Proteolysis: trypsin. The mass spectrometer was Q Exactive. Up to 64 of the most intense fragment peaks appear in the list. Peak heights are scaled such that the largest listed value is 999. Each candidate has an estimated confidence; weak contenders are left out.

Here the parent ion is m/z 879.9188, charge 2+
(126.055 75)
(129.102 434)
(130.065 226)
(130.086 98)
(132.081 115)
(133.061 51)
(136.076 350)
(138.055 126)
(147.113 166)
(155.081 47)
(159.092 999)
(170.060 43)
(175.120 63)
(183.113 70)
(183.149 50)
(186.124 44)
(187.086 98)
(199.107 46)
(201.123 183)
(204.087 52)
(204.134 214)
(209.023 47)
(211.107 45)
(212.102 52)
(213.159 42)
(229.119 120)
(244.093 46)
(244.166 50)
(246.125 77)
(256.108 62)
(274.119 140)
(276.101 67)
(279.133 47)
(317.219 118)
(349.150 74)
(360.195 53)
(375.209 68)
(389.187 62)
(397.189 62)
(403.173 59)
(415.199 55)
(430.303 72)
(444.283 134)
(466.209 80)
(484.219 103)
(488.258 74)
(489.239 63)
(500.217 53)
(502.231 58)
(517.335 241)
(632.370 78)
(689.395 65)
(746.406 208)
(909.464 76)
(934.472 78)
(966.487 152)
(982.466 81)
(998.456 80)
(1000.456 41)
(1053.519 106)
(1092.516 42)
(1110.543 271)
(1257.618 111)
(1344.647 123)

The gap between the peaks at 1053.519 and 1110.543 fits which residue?
That is a gap of 57.024, so it matches glycine (G) (residue mass 57.021).

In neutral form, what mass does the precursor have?
1757.823 Da, obtained as 2 × (m/z − 1.00728).

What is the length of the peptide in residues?
A total of 17 residues.

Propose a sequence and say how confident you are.
EVWSFGSGYGGN(+0.98)SLLGK (0.98)

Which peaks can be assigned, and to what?
147.113 y(1)
204.134 y(2)
317.219 y(3)
430.303 y(4)
517.335 y(5)
632.370 y(6)
746.406 y(8)
909.464 y(9)
966.487 y(10)
1053.519 y(11)
1110.543 y(12)
1257.618 y(13)
1344.647 y(14)
229.119 b(2)
415.199 b(3)
502.231 b(4)
129.102 y(1)-18
130.086 y(1)-17
186.124 y(2)-18
211.107 b(2)-18
397.189 b(3)-18
484.219 b(4)-18
201.123 a(2)
246.125 int WS-28
256.108 int WS-18
274.119 int WS
349.150 int FGSG
136.076 Y immonium
159.092 W immonium

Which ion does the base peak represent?
At m/z 159.092: W immonium, corresponding to the immonium ion of tryptophan.